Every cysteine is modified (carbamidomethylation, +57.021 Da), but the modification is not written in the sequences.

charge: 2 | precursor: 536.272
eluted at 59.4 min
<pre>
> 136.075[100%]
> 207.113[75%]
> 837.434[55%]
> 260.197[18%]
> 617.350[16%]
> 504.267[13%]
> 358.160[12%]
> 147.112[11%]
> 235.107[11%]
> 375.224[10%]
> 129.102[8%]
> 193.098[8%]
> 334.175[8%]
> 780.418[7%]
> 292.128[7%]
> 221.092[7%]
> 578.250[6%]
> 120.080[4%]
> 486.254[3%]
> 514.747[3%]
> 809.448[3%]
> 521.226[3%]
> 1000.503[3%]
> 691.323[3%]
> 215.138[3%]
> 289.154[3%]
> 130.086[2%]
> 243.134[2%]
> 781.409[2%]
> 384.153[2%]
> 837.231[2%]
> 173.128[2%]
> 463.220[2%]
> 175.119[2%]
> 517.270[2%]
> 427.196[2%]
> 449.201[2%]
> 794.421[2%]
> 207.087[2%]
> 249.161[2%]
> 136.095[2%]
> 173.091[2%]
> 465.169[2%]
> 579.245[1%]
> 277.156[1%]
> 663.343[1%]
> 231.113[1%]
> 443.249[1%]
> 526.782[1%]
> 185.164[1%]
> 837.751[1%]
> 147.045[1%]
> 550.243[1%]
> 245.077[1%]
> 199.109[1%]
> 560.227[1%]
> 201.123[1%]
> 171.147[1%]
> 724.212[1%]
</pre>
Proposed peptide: AYGYIEDLK
Probability: 0.99
PTMs: none
Calculated mass: 1070.5284 Da
Matched intensity: 87%
Taxon: Homo sapiens
Precursor neutral mass: 1070.529 Da
Annotation:
- y1-H2O, 129.102
- y1-NH3, 130.086
- imm. Y, 136.075
- y1, 147.112
- internal YG-CO, 193.098
- a2, 207.113
- internal IE-CO, 215.138
- internal YG, 221.092
- b2, 235.107
- internal IE, 243.134
- internal ED, 245.077
- internal YI-CO, 249.161
- y2, 260.197
- internal YI, 277.156
- b3, 292.128
- internal GYI, 334.175
- internal IED, 358.160
- y3, 375.224
- internal YGY, 384.153
- internal GYIE, 463.220
- y4-H2O, 486.254
- y4, 504.267
- internal YIED, 521.226
- y5, 617.350
- y6, 780.418
- y7, 837.434
- y8, 1000.503

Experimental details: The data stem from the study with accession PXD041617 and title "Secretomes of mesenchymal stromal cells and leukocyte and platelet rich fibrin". Derived from Homo sapiens. Protease used: trypsin. Data were collected with HCD fragmentation on LTQ Orbitrap Elite.